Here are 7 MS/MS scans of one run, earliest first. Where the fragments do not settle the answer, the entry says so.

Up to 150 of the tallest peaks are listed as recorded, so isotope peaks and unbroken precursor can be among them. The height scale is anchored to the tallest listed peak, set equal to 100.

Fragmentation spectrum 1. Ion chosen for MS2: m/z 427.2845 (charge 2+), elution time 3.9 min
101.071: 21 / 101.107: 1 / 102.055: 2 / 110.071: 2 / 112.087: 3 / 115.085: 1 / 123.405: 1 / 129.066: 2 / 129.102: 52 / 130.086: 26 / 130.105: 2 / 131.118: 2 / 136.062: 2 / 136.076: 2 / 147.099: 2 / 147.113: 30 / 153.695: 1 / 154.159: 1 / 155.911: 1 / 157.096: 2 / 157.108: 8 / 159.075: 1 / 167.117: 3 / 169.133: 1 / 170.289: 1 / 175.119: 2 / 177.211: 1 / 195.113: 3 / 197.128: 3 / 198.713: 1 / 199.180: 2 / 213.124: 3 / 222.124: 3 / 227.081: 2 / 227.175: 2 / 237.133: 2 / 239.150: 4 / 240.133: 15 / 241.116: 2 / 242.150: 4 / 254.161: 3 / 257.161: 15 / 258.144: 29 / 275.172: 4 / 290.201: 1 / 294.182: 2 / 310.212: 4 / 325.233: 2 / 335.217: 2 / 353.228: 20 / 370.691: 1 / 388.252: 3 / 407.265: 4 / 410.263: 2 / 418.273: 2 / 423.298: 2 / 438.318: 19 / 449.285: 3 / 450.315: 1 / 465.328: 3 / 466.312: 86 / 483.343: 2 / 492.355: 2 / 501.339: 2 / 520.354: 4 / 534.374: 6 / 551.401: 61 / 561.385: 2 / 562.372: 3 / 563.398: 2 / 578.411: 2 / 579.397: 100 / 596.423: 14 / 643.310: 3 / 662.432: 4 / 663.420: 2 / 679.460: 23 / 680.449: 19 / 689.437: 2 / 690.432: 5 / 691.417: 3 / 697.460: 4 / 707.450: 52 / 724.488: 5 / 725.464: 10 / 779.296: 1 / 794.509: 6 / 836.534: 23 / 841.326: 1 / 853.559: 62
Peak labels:
ion	m/z
y1 +K	147.113
y2 +Q	275.172
y3 +L	388.252
y4 +L	501.339
y6 +PV	697.460
b2 +RP	254.161
b3 +V	353.228
b4 +L	466.312
b5 +L	579.397
b5^2	290.201
b6 +Q	707.450
y1-H2O	129.102
y1-NH3	130.086
y2-H2O	257.161
y2-NH3	258.144
b2-NH3	237.133
b3-H2O	335.217
b4-NH3	449.285
b5-H2O	561.385
b5-NH3	562.372
b6-NH3	690.432
a3	325.233
a4	438.318
a5	551.401
a6	679.460
prec	853.559
int. PV-CO	169.133
int. PV	197.128
int. LL-CO	199.180
int. LL	227.175
int. LQ	242.150
int. PVL	310.212
int. PVLL	423.298
Imm-Q	101.071
Imm-K	101.107
Imm-R-NH3	112.087
y1-H2O 13C	130.105
Peptide call: RPVLLQK (prob. 99%)

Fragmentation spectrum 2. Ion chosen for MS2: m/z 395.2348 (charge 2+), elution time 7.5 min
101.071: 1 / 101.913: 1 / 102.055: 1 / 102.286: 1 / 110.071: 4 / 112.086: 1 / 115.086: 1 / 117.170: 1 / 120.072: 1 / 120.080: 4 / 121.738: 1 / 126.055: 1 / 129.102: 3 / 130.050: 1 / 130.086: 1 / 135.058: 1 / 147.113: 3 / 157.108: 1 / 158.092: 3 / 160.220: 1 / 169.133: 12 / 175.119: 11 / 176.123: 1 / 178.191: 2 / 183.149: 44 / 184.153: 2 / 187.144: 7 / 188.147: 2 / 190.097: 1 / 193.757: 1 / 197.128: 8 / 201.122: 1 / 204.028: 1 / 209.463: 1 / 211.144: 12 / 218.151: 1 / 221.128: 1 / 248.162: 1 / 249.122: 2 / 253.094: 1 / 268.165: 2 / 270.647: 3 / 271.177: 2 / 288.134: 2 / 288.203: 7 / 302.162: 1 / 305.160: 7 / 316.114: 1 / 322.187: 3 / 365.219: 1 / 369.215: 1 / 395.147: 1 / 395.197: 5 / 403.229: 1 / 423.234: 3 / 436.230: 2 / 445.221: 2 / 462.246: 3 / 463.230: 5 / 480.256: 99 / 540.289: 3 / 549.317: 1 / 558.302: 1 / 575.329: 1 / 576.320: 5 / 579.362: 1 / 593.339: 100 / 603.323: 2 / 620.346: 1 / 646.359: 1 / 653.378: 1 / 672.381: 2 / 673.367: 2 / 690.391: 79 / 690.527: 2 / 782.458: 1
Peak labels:
ion	m/z
y1 +R	175.119
y2 +F	322.187
y3 +T	423.234
y4 +G	480.256
y5 +L	593.339
y6 +P	690.391
b2 +VP	197.128
y1-H2O	157.108
y1-NH3	158.092
y2-NH3	305.160
y4-H2O	462.246
y4-NH3	463.230
y5-H2O	575.329
y6-H2O	672.381
y6-NH3	673.367
a2	169.133
int. PL-CO	183.149
int. PL	211.144
int. TF-CO	221.128
int. TF	249.122
int. PLG	268.165
int. PLGT	369.215
Imm-R-NH3	112.086
Imm-F	120.080
y1 13C	176.123
int. PL-CO 13C	184.153
Peptide call: VPLGTFR (prob. 95%)

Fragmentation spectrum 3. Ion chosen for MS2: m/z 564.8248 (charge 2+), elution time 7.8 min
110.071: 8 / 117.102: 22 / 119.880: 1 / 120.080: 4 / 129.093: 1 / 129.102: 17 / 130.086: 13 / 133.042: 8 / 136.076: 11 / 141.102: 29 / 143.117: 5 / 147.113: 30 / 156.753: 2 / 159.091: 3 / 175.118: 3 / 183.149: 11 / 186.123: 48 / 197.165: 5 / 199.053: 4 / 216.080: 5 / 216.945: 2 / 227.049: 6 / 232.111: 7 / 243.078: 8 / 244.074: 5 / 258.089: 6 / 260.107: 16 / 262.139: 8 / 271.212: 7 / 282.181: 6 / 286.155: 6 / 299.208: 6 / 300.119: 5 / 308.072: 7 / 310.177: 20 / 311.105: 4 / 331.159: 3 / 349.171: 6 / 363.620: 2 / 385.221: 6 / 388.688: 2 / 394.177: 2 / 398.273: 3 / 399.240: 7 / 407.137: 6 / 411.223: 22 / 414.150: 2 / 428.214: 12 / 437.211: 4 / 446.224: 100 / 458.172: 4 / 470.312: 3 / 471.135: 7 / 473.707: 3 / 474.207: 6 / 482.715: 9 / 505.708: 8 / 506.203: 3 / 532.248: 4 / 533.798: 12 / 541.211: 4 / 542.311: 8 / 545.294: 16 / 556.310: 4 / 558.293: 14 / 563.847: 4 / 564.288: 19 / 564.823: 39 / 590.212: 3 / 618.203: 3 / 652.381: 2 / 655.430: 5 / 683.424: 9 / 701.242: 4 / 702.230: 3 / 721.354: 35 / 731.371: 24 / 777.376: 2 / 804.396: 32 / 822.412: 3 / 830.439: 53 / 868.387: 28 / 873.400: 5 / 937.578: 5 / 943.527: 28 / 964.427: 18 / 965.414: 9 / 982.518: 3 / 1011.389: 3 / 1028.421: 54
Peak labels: no assignments
Peptide call: unidentified

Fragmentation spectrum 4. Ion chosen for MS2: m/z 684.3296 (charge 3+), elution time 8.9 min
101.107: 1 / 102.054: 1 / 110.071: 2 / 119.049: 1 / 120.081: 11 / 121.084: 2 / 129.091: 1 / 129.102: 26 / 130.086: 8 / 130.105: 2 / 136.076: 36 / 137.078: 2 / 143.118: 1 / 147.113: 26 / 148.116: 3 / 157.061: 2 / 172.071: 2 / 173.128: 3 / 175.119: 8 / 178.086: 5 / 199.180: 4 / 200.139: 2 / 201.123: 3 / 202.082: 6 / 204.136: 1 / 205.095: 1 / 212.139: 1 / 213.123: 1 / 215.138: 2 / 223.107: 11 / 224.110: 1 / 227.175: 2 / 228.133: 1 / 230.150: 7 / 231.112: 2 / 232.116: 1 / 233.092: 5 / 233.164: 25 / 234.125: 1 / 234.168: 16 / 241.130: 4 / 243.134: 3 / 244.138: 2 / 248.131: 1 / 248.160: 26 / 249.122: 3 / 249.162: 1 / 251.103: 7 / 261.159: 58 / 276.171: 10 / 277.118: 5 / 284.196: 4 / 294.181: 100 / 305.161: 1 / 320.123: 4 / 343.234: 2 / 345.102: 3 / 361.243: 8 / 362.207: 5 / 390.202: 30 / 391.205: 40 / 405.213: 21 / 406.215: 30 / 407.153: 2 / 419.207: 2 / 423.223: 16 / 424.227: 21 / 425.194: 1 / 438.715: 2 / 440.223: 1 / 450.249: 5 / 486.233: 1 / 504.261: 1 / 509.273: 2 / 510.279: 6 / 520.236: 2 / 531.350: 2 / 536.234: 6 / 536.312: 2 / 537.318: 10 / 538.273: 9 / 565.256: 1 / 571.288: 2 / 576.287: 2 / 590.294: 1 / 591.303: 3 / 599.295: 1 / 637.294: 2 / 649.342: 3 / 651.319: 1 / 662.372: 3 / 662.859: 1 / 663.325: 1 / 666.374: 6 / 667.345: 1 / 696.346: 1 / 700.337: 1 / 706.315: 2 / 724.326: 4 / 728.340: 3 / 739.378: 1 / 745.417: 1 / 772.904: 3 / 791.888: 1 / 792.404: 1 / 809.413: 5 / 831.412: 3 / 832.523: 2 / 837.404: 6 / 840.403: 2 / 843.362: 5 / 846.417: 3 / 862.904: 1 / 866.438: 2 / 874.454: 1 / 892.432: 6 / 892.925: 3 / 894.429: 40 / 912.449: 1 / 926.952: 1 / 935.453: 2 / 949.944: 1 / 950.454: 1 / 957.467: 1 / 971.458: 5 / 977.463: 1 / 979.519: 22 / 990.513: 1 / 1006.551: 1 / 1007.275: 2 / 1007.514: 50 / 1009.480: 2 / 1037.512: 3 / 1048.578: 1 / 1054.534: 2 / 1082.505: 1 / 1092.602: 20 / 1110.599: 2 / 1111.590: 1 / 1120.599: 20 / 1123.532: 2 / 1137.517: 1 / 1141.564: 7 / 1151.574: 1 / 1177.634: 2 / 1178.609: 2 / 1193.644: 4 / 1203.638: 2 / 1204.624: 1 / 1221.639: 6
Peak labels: no assignments
Peptide call: no confident match

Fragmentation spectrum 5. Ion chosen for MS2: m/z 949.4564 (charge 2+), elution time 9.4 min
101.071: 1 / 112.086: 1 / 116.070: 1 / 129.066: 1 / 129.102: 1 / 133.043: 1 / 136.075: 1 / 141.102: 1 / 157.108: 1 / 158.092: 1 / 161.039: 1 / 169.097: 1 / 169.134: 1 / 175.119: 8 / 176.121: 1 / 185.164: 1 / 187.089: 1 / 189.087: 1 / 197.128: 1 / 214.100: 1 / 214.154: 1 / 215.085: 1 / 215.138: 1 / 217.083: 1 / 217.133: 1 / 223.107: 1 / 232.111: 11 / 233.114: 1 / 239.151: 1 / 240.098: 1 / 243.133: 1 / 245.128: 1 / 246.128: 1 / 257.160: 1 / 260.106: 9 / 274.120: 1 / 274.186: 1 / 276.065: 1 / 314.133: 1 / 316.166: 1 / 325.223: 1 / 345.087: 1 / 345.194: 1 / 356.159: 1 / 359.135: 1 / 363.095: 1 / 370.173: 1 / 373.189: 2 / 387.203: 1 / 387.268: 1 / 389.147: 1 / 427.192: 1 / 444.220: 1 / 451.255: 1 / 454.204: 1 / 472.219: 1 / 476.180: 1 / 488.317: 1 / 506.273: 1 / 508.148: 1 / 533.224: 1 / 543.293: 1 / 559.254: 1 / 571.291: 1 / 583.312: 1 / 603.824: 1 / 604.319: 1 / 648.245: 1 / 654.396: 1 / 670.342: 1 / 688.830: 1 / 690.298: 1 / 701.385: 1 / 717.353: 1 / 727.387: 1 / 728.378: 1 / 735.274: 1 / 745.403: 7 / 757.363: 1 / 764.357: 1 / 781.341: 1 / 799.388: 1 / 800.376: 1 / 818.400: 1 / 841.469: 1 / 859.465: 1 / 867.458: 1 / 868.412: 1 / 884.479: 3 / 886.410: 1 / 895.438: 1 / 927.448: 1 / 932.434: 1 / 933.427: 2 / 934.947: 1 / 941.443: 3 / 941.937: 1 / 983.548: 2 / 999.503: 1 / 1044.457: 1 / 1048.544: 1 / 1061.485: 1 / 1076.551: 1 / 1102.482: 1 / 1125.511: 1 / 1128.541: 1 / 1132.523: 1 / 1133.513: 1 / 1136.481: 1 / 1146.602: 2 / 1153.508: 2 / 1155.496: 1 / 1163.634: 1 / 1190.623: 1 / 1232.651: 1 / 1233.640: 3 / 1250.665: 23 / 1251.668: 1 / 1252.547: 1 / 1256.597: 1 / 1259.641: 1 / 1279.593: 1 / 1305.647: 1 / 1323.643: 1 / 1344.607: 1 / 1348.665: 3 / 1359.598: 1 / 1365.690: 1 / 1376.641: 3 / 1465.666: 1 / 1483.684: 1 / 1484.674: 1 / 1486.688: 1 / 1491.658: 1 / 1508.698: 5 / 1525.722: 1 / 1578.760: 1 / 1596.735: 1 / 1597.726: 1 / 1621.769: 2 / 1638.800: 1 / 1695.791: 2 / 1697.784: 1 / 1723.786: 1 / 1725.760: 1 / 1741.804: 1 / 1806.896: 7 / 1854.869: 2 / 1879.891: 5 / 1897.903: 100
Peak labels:
ion	m/z
y1 +R	175.119
y2 +V	274.186
y3 +L	387.268
y4 +T	488.317
y6 +PC[+57.0215]	745.403
y7^2 +R	451.255
y9 +YV	1163.634
y10 +S	1250.665
y11 +D	1365.690
y12 +C[+57.0215]	1525.722
y13 +I	1638.800
b2 +C[+57.0215]V	260.106
b3 +I	373.189
b4 +C[+57.0215]	533.224
b5 +D	648.245
b6 +S	735.274
b9 +YVR	1153.508
b14	1723.786
y1-H2O	157.108
y1-NH3	158.092
y2-NH3	257.160
y6-H2O	727.387
y6-NH3	728.378
y7-NH3	884.479
y8-NH3	983.548
y9-NH3	1146.602
y10-H2O	1232.651
y10-NH3	1233.640
y11-NH3	1348.665
y12-NH3	1508.698
y13-NH3	1621.769
b9-NH3	1136.481
a1	133.043
a2	232.111
a3	345.194
a9	1125.511
a14	1695.791
prec	1897.903
int. C[+57.0215]DS-H2O	345.087
int. PC[+57.0215]T	359.135
int. C[+57.0215]DS	363.095
int. IC[+57.0215]D	389.147
int. PC[+57.0215]TL	472.219
int. IC[+57.0215]DS	476.180
int. SYVR	506.273
int. PC[+57.0215]TLV	571.291
Imm-R-NH3	112.086
Imm-Y	136.075
y1 13C	176.121
a2 13C	233.114
y10 13C	1251.668
Peptide call: C[+57.0215]VIC[+57.0215]DSYVRPC[+57.0215]TLVR (prob. 90%)

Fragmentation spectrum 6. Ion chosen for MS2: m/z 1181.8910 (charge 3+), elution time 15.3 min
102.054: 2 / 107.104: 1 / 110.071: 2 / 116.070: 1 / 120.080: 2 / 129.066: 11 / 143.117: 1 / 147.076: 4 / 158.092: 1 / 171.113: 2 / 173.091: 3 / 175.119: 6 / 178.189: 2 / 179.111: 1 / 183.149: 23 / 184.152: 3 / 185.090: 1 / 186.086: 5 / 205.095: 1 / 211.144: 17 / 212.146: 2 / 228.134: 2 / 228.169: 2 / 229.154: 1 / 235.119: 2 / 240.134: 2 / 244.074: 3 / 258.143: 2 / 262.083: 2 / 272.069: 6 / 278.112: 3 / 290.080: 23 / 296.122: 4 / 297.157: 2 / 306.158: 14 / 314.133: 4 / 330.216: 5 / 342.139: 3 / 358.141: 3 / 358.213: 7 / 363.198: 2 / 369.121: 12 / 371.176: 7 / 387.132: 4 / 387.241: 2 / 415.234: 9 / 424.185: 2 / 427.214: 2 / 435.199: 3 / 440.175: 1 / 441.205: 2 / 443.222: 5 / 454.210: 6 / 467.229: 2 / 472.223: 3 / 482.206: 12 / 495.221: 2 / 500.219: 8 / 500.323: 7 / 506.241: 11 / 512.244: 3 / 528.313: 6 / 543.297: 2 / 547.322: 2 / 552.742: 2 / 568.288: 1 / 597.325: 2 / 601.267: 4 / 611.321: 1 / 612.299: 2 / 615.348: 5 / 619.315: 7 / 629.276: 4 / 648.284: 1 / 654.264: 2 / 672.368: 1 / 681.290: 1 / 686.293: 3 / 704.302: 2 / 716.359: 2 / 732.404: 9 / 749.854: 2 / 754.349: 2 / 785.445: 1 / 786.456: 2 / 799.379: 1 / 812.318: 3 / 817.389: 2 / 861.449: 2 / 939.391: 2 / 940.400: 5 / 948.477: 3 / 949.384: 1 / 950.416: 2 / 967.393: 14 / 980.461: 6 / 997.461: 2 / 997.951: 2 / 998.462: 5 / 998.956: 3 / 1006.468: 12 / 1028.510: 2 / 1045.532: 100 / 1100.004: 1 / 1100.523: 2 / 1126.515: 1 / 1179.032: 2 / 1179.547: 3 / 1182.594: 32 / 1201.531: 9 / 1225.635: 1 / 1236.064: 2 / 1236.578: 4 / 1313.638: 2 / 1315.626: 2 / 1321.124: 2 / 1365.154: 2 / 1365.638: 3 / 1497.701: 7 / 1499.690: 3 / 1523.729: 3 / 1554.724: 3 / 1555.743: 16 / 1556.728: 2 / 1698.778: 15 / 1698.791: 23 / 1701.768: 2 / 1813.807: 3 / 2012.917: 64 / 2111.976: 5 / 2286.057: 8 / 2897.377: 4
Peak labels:
ion	m/z
y1 +R	175.119
y2 +M	306.158
y3 +E	435.199
y4 +A	506.241
y5 +I	619.315
y6 +L	732.404
y7 +E	861.449
y8 +S	948.477
y9 +P	1045.532
y11 +MH	1313.638
y13 +PS	1497.701
y14 +G	1554.724
y16 +GS	1698.791
y17 +D	1813.807
y19^2 +PT	1006.468
y29	2897.377
b2 +EC[+57.0215]	290.080
b3 +P	387.132
b4 +L	500.219
b6 +FG	704.302
b7 +L	817.389
y1-NH3	158.092
y9-NH3	1028.510
y19-H2O^2	997.461
b2-H2O	272.069
b3-H2O	369.121
b4-H2O	482.206
b5-H2O	629.276
b6-H2O	686.293
b7-H2O	799.379
a1	102.054
a2	262.083
a4	472.223
int. GL-CO	143.117
int. GL	171.113
int. PL-CO	183.149
int. PS	185.090
int. NA	186.086
int. FG	205.095
int. PL	211.144
int. IN	228.134
int. HP	235.119
int. GLS-H2O	240.134
int. GLS	258.143
int. PTD-H2O	296.122
int. PTD	314.133
int. PLF	358.213
int. C[+57.0215]PL	371.176
int. PLFG	415.234
int. PLFGL	528.313
int. PLFGLS	615.348
Imm-H	110.071
Imm-F	120.080
int. PL-CO 13C	184.152
int. PL 13C	212.146
Peptide call: EC[+57.0215]PLFGLSGINASSVPTDGSGPSMHPSELIAEMR (prob. 99%)

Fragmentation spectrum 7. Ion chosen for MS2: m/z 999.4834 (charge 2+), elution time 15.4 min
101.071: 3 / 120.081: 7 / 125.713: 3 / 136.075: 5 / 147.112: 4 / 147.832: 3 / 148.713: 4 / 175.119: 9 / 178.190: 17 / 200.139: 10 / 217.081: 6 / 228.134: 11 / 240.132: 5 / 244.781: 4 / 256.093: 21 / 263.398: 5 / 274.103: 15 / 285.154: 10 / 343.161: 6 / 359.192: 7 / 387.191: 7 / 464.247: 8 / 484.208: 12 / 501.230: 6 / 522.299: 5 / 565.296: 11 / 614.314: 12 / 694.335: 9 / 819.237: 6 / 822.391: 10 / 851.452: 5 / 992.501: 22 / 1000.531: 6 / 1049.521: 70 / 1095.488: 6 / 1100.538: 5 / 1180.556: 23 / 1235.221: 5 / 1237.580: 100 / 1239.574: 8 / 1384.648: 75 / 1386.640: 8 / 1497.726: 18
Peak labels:
ion	m/z
y1 +R	175.119
y4 +STT	464.247
y5 +T	565.296
y6 +E	694.335
y7 +Q	822.391
y9 +GL	992.501
y10 +G	1049.521
y11 +M	1180.556
y12 +G	1237.580
y13 +F	1384.648
y14 +L	1497.726
b2 +DT	217.081
b3 +G	274.103
b4 +L	387.191
b5 +N	501.230
b6 +L	614.314
b3-H2O	256.093
b5-NH3	484.208
a4	359.192
int. LN-CO	200.139
int. LN	228.134
int. GLN	285.154
Imm-Q	101.071
Imm-F	120.081
Peptide call: DTGLNLFGMGGLQETSTTR (prob. 99%)

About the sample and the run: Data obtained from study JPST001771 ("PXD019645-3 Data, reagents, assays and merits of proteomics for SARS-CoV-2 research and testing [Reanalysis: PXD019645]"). The sample: material: cells. The protease here was trypsin. Spectra were acquired on Orbitrap Fusion Lumos.